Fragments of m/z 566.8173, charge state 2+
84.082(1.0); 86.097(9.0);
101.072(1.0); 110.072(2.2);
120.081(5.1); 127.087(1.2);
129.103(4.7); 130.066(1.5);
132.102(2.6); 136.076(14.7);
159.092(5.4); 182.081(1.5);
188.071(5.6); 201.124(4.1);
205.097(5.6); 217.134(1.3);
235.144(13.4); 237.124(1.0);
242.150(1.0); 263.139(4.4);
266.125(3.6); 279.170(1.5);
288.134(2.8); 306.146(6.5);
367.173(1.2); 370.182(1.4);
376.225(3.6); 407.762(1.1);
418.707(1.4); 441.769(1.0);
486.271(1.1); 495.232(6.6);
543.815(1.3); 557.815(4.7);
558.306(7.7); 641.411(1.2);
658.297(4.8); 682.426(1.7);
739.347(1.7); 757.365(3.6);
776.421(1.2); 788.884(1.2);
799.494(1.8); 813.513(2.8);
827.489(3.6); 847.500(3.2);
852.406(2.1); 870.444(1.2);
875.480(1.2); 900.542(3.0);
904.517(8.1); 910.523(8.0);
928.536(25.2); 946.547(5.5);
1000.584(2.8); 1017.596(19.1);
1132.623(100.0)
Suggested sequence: DLKRKWTW
Certainty: 0.99
Other contenders: none close
PTMs: none
Formula: C54H81N15O12
Calculated monoisotopic mass: 1131.6189 Da
Matched intensity: 65%
Cleavages seen: 6 of 7
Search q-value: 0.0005
Neutral mass: 1131.620 Da
Residues whose order the peaks leave open: R4-K5
Fragment annotation: 84.082 -> imm(K-NH3) | 86.097 -> imm(L/I) | 159.092 -> imm(W) | 201.124 -> a2 | 205.097 -> y1 | 288.134 -> y2-H2O | 306.146 -> y2 | 557.815 -> p-H2O++ | 558.306 -> p-NH3++ | 641.411 -> b5 | 776.421 -> y5 | 799.494 -> a6 | 827.489 -> b6 | 900.542 -> a7 | 904.517 -> y6 | 910.523 -> b7-H2O | 928.536 -> b7 | 1017.596 -> y7 | 1132.623 -> p

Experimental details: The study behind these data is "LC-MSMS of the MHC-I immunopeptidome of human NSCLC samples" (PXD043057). Species: Homo sapiens. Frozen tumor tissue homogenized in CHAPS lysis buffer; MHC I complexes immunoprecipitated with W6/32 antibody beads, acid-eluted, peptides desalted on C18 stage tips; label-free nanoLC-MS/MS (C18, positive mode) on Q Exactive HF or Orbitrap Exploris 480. Recorded for this sample: material: lung tumor tissue; clinical group: non-small cell lung carcinoma; extract: MHC class I immunoprecipitation (W6/32), eluted peptides. Digestion enzyme: none used.